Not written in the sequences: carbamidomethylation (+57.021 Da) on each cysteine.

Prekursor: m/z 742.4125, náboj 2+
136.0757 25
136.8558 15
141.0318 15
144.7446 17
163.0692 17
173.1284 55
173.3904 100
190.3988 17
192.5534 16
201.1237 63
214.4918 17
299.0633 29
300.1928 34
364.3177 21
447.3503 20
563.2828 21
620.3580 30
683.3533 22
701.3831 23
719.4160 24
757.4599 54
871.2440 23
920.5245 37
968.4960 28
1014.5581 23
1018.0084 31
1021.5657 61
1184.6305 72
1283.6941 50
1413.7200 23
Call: TVVYTYAQGVAALK
Estimated confidence: 90%
Competing matches: none
Mods: none
Chemical formula: C69H110N16O20
Calculated mass: 1482.8082 Da
Mass error: +1.5 ppm
Share of listed intensity explained: 46%
From protein: Receptor family ligand binding region (FEAC_17160, A0A0D8FU55)
Position in protein: 368-381
Organism: Ferrimicrobium acidiphilum
Residues whose order the peaks leave open: T1-V2, A7-K14
What each peak is: {"136.0757": "Imm-Y", "173.1284": "a2", "201.1237": "b2", "300.1928": "b3", "757.4599": "y8", "920.5245": "y9", "1021.5657": "y10", "1184.6305": "y11", "1283.6941": "y12"}

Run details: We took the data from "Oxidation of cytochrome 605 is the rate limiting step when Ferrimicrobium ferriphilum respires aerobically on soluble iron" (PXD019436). Biological source: Ferrimicrobium acidiphilum DSM 19497. Conditions of this sample: run type: fraction series; strain: DSM 19497; material: cells; fraction: basic reverse phase fraction 02. The peptides come from proteins digested with trypsin. Mass spectrometer: Orbitrap Fusion. Fragmentation method: HCD.